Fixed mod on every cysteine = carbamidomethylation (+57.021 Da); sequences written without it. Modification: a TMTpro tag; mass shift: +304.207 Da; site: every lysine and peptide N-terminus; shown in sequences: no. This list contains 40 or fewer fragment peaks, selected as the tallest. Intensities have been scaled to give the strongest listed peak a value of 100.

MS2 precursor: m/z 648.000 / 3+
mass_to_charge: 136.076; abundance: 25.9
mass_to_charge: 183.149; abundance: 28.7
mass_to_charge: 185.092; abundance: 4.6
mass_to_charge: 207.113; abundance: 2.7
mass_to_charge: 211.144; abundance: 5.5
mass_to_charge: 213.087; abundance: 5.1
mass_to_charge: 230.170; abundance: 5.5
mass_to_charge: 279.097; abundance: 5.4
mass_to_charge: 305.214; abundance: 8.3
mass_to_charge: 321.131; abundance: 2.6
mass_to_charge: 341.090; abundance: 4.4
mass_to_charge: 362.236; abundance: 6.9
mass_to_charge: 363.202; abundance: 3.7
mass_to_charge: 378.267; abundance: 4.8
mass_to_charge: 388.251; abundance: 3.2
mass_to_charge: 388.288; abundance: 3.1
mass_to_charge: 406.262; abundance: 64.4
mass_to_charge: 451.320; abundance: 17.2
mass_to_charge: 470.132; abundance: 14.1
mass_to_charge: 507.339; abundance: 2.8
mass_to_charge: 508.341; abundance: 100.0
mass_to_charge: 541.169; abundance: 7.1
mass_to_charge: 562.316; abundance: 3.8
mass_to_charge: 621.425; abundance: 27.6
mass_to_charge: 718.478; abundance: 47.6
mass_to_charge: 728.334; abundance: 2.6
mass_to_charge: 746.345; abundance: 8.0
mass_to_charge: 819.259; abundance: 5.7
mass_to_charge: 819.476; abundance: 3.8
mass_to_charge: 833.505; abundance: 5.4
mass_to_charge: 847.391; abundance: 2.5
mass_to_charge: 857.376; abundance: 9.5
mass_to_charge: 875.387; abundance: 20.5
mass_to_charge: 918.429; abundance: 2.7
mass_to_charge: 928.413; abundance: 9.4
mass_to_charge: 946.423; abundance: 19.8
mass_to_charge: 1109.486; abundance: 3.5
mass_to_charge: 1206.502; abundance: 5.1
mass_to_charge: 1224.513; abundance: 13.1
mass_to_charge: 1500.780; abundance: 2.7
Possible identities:
#1 TPY[+79.9663]EAYDPIGK: 99%
Modifications: phosphorylation on Y3
Elemental formula: C74[13C]14H135N14[15N]4O28P
Matched intensity: 92%
Bonds covered: 9 of 10
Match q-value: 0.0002
From protein: Kin of IRRE-like protein 1 (Kirrel1, Q80W68)
Neutral mass: 1940.978 Da
Residues the ladder does not order: P2-Y3
Matched peaks:
mass_to_charge: 136.076; abundance: 25.9; ann: immonium Y
mass_to_charge: 183.149; abundance: 28.7; ann: internal PI-CO
mass_to_charge: 185.092; abundance: 4.6; ann: internal DP-CO
mass_to_charge: 207.113; abundance: 2.7; ann: none
mass_to_charge: 211.144; abundance: 5.5; ann: internal PI
mass_to_charge: 213.087; abundance: 5.1; ann: internal DP
mass_to_charge: 230.170; abundance: 5.5; ann: none
mass_to_charge: 279.097; abundance: 5.4; ann: internal YD
mass_to_charge: 305.214; abundance: 8.3; ann: intact tag
mass_to_charge: 321.131; abundance: 2.6; ann: none
mass_to_charge: 341.090; abundance: 4.4; ann: internal PY[+79.9663]
mass_to_charge: 362.236; abundance: 6.9; ann: none
mass_to_charge: 363.202; abundance: 3.7; ann: none
mass_to_charge: 378.267; abundance: 4.8; ann: a1
mass_to_charge: 388.251; abundance: 3.2; ann: none
mass_to_charge: 388.288; abundance: 3.1; ann: none
mass_to_charge: 406.262; abundance: 64.4; ann: b1
mass_to_charge: 451.320; abundance: 17.2; ann: y1
mass_to_charge: 470.132; abundance: 14.1; ann: internal PY[+79.9663]E
mass_to_charge: 507.339; abundance: 2.8; ann: none
mass_to_charge: 508.341; abundance: 100.0; ann: y2
mass_to_charge: 541.169; abundance: 7.1; ann: internal PY[+79.9663]EA
mass_to_charge: 562.316; abundance: 3.8; ann: none
mass_to_charge: 621.425; abundance: 27.6; ann: y3
mass_to_charge: 718.478; abundance: 47.6; ann: y4
mass_to_charge: 728.334; abundance: 2.6; ann: b3-H2O
mass_to_charge: 746.345; abundance: 8.0; ann: b3
mass_to_charge: 819.259; abundance: 5.7; ann: internal PY[+79.9663]EAYD
mass_to_charge: 819.476; abundance: 3.8; ann: none
mass_to_charge: 833.505; abundance: 5.4; ann: y5
mass_to_charge: 847.391; abundance: 2.5; ann: a4
mass_to_charge: 857.376; abundance: 9.5; ann: b4-H2O
mass_to_charge: 875.387; abundance: 20.5; ann: b4
mass_to_charge: 918.429; abundance: 2.7; ann: a5
mass_to_charge: 928.413; abundance: 9.4; ann: b5-H2O
mass_to_charge: 946.423; abundance: 19.8; ann: b5
mass_to_charge: 1109.486; abundance: 3.5; ann: b6
mass_to_charge: 1206.502; abundance: 5.1; ann: b7-H2O
mass_to_charge: 1224.513; abundance: 13.1; ann: b7
mass_to_charge: 1500.780; abundance: 2.7; ann: none

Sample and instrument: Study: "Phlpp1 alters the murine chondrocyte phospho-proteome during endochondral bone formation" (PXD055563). In terms of species, the sample is from Mus musculus. The sample: material: chondrocytes; extract: phosphopeptide enriched (Fe-NTA); fraction: 04. Proteins were proteolysed with trypsin. Data acquired on Orbitrap Fusion Lumos.